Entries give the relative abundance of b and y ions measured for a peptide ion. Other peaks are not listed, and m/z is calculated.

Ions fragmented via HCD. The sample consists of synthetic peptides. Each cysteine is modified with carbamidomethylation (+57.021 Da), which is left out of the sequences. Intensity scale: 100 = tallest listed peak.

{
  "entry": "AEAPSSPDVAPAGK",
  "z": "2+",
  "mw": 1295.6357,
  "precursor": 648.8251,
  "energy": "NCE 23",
  "peaks": [[201.087,12,"b(2)"],[272.124,13,"b(3)"],[372.224,10,"y(4)"],[443.261,4,"y(5)"],[513.267,100,"y(11)^2"],[543.241,5,"b(6)"],[548.785,58,"y(12)^2"],[754.409,13,"y(8)"],[841.441,3,"y(9)"],[854.389,2,"b(9)"],[925.426,4,"b(10)"],[928.473,4,"y(10)"],[1025.526,18,"y(11)"],[1096.563,3,"y(12)"]]
}

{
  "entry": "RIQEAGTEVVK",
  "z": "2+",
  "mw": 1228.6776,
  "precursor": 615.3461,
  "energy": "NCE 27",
  "peaks": [[147.113,42,"y(1)"],[246.181,40,"y(2)"],[345.250,15,"y(3)"],[378.704,6,"b(7)^2"],[443.225,13,"b(8)^2"],[474.292,3,"y(4)"],[492.759,14,"b(9)^2"],[527.294,8,"b(4)"],[542.293,4,"b(10)^2"],[598.331,6,"b(5)"],[632.361,4,"y(6)"],[655.352,5,"b(6)"],[703.398,7,"y(7)"],[756.400,10,"b(7)"],[885.442,92,"b(8)"],[984.511,100,"b(9)"],[1073.584,3,"y(10)"],[1083.579,74,"b(10)"]]
}

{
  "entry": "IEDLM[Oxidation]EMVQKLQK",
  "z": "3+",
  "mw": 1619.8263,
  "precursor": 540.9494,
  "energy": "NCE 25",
  "peaks": [[147.113,3,"y(1)"],[243.134,26,"b(2)"],[358.161,4,"b(3)"],[388.255,1,"y(3)"],[437.763,1,"y(7)^2"],[516.350,2,"y(4)"],[575.802,8,"y(9)^2"],[632.344,9,"y(10)^2"],[644.409,3,"y(5)"],[689.857,100,"y(11)^2"],[743.477,5,"y(6)"],[747.323,2,"b(6)"],[754.378,75,"y(12)^2"],[874.518,2,"y(7)"]]
}

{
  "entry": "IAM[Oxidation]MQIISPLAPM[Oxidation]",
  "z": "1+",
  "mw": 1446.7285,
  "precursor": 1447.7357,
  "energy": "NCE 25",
  "peaks": [[263.106,75,"y(2)"],[332.164,5,"b(3)"],[334.143,12,"y(3)"],[463.204,3,"b(4)"],[544.280,87,"y(5)"],[591.263,43,"b(5)"],[631.312,62,"y(6)"],[704.347,90,"b(6)"],[744.396,10,"y(7)"],[817.431,55,"b(7)"],[857.480,3,"y(8)"],[904.463,50,"b(8)"],[985.539,7,"y(9)"],[1001.516,15,"b(9)"],[1114.600,36,"b(10)"],[1185.637,100,"b(11)"],[1282.690,3,"b(12)"]]
}

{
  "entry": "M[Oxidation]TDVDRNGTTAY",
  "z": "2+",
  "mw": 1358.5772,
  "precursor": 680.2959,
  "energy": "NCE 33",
  "peaks": [[182.081,100,"y(1)"],[249.090,57,"b(2)"],[253.118,54,"y(2)"],[354.166,5,"y(3)"],[364.117,28,"b(3)"],[424.682,5,"b(7)^2"],[453.193,9,"b(8)^2"],[503.717,11,"b(9)^2"],[554.240,6,"b(10)^2"],[734.314,8,"b(6)"],[782.379,25,"y(7)"],[848.357,10,"b(7)"],[897.406,54,"y(8)"],[905.378,17,"b(8)"],[996.474,40,"y(9)"],[1006.426,26,"b(9)"],[1107.474,18,"b(10)"],[1111.501,58,"y(10)"],[1178.511,13,"b(11)"],[1212.549,11,"y(11)"]]
}

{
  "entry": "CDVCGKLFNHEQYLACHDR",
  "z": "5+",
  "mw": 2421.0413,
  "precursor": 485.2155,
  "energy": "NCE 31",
  "peaks": [[175.119,40,"y(1)"],[214.106,6,"y(3)^2"],[276.065,20,"b(2)"],[290.146,26,"y(2)"],[294.121,15,"y(4)^2"],[329.640,19,"y(5)^2"],[375.133,19,"b(3)"],[386.182,5,"y(6)^2"],[427.205,63,"y(3)"],[443.532,8,"y(10)^3"],[467.714,17,"y(7)^2"],[481.546,5,"y(11)^3"],[496.883,8,"b(12)^3"],[530.569,24,"y(12)^3"],[568.263,7,"y(13)^3"],[587.235,83,"y(4)"],[596.264,8,"y(9)^2"],[629.969,7,"y(15)^3"],[658.273,100,"y(5)"],[664.794,26,"y(10)^2"],[683.312,49,"y(16)^3"],[744.822,8,"b(12)^2"],[771.357,32,"y(6)"],[795.349,6,"y(12)^2"],[826.353,6,"b(13)^2"],[851.891,25,"y(13)^2"],[934.420,22,"y(7)"]]
}

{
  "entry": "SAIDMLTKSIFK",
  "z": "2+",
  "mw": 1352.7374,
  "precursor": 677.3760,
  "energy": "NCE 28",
  "peaks": [[147.113,27,"y(1)"],[159.076,30,"b(2)"],[272.160,16,"b(3)"],[294.181,41,"y(2)"],[387.187,33,"b(4)"],[407.265,4,"y(3)"],[418.766,2,"y(7)^2"],[474.247,2,"b(9)^2"],[484.286,19,"y(8)^2"],[494.297,24,"y(4)"],[518.228,20,"b(5)"],[541.799,37,"y(9)^2"],[598.341,100,"y(10)^2"],[622.392,16,"y(5)"],[631.312,12,"b(6)"],[633.860,16,"y(11)^2"],[723.440,59,"y(6)"],[732.360,7,"b(7)"],[836.524,52,"y(7)"],[860.455,5,"b(8)"],[947.487,10,"b(9)"],[967.565,39,"y(8)"],[1060.571,12,"b(10)"],[1082.591,91,"y(9)"],[1195.676,19,"y(10)"],[1207.639,15,"b(11)"]]
}

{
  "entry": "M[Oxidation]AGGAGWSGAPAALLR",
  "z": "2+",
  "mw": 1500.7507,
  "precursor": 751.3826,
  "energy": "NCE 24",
  "peaks": [[175.119,11,"y(1)"],[219.080,18,"b(2)"],[276.101,3,"b(3)"],[288.203,5,"y(2)"],[333.123,10,"b(4)"],[401.287,6,"y(3)"],[404.160,32,"b(5)"],[461.181,5,"b(6)"],[472.324,3,"y(4)"],[640.414,44,"y(6)"],[642.346,13,"y(14)^2"],[647.261,19,"b(7)"],[711.451,8,"y(7)"],[734.293,11,"b(8)"],[768.473,47,"y(8)"],[855.505,100,"y(9)"],[862.351,11,"b(10)"],[1041.584,25,"y(10)"],[1098.605,60,"y(11)"],[1169.643,11,"y(12)"],[1226.664,16,"y(13)"],[1283.686,16,"y(14)"]]
}

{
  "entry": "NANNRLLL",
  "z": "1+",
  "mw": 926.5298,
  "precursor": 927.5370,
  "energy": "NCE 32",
  "peaks": [[186.087,19,"b(2)"],[300.130,9,"b(3)"],[414.173,17,"b(4)"],[514.371,15,"y(4)"],[570.274,100,"b(5)"],[628.414,14,"y(5)"],[683.358,34,"b(6)"],[796.442,54,"b(7)"],[813.494,15,"y(7)"]]
}

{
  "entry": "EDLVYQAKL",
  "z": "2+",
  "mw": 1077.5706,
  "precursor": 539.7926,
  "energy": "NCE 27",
  "peaks": [[132.102,6,"y(1)"],[245.077,29,"b(2)"],[260.197,14,"y(2)"],[311.682,2,"y(5)^2"],[331.234,19,"y(3)"],[358.161,24,"b(3)"],[361.216,4,"y(6)^2"],[417.758,3,"y(7)^2"],[457.229,6,"b(4)"],[459.293,19,"y(4)"],[474.245,2,"b(8)^2"],[620.293,1,"b(5)"],[622.356,100,"y(5)"],[721.424,30,"y(6)"],[819.388,2,"b(7)"],[834.508,13,"y(7)"],[949.535,3,"y(8)"]]
}

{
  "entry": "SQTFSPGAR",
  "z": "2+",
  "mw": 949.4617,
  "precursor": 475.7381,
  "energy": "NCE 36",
  "peaks": [[175.119,16,"y(1)"],[200.619,5,"y(4)^2"],[216.098,45,"b(2)"],[244.135,1,"y(5)^2"],[246.156,1,"y(2)"],[303.178,4,"y(3)"],[317.146,8,"b(3)"],[400.230,52,"y(4)"],[487.262,51,"y(5)"],[634.331,50,"y(6)"],[735.378,100,"y(7)"]]
}

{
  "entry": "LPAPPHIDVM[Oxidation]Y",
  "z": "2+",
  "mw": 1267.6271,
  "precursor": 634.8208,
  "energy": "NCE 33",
  "peaks": [[182.081,100,"y(1)"],[211.144,67,"b(2)"],[282.181,26,"b(3)"],[329.117,46,"y(2)"],[421.232,37,"b(8)^2"],[470.766,17,"b(9)^2"],[494.234,15,"y(8)^2"],[544.284,20,"b(10)^2"],[578.279,35,"y(10)^2"],[613.346,19,"b(6)"],[793.355,15,"y(6)"],[841.457,22,"b(8)"],[890.408,18,"y(7)"],[940.525,31,"b(9)"],[987.460,98,"y(8)"],[1058.498,30,"y(9)"],[1087.560,15,"b(10)"]]
}

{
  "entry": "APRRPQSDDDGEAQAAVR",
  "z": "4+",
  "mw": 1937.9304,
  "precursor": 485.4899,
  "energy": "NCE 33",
  "peaks": [[175.119,16,"y(1)"],[274.187,8,"y(2)"],[345.224,24,"y(3)"],[380.179,1,"b(10)^3"],[416.262,50,"y(4)"],[454.738,10,"b(8)^2"],[512.252,19,"b(9)^2"],[532.245,2,"b(15)^3"],[544.320,23,"y(5)"],[569.765,36,"b(10)^2"],[590.954,2,"y(16)^3"],[598.276,50,"b(11)^2"],[615.357,10,"y(6)"],[662.797,100,"b(12)^2"],[698.316,21,"b(13)^2"],[762.345,7,"b(14)^2"]]
}

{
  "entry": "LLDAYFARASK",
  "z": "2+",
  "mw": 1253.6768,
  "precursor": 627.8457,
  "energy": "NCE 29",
  "peaks": [[147.113,7,"y(1)"],[227.175,29,"b(2)"],[234.145,5,"y(2)"],[305.182,4,"y(3)"],[342.202,37,"b(3)"],[413.239,10,"b(4)"],[421.730,4,"y(7)^2"],[457.248,16,"y(8)^2"],[461.283,6,"y(4)"],[514.762,30,"y(9)^2"],[532.320,15,"y(5)"],[571.304,28,"y(10)^2"],[576.303,4,"b(5)"],[679.389,48,"y(6)"],[842.452,46,"y(7)"],[913.489,33,"y(8)"],[950.509,3,"b(8)"],[1021.547,3,"b(9)"],[1028.516,100,"y(9)"],[1108.579,6,"b(10)"]]
}